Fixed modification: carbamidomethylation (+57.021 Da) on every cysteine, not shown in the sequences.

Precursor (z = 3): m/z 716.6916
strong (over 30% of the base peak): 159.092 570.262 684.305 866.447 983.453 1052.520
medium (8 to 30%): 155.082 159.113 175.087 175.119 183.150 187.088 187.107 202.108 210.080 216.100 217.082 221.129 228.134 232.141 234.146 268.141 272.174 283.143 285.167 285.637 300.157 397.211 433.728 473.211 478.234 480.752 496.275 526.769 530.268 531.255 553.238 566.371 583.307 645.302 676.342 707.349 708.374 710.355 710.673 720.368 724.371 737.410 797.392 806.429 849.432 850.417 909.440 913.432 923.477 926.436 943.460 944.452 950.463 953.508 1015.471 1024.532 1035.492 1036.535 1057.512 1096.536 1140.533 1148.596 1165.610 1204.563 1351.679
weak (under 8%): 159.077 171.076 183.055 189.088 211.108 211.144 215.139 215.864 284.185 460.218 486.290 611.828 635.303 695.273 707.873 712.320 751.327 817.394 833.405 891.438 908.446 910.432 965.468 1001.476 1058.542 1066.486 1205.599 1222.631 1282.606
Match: QRPGQGLEWIGRIHPSDSD (0.85)
Calculated mass: 2147.0508 Da
Intensity explained: 33%
Cleavages seen: 6 of 18
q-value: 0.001
Neutral mass: 2147.053 Da
Specificity: one end was not made by the enzyme
Peak identities: Imm-W = 159.092 | b(2)-NH3 = 268.141 | b(2) = 285.167 | internal GLE = 300.157 | b(8)²⁺ = 433.728 | b(9)²⁺ = 526.769 | b(10)²⁺ = 583.307 | b(11)²⁺ = 611.828 | b(7)-NH3 = 720.368 | b(7) = 737.410 | b(14)-NH3²⁺ = 806.429 | b(8)-NH3 = 849.432 | b(8) = 866.447 | y(8) = 926.436 | y(9) = 983.453 | a(9) = 1024.532 | b(9)-NH3 = 1035.492 | b(9) = 1052.520 | y(10) = 1096.536 | b(10)-NH3 = 1148.596 | b(10) = 1165.610 | b(11)-NH3 = 1205.599 | b(11) = 1222.631 | y(11) = 1282.606

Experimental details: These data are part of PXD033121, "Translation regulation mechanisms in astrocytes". Origin (species): Mus musculus. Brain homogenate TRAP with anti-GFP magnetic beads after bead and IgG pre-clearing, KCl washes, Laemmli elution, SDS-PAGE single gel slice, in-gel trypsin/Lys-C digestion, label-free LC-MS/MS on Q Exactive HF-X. Proteins were subjected to digestion with trypsin. The data were collected using HCD fragmentation.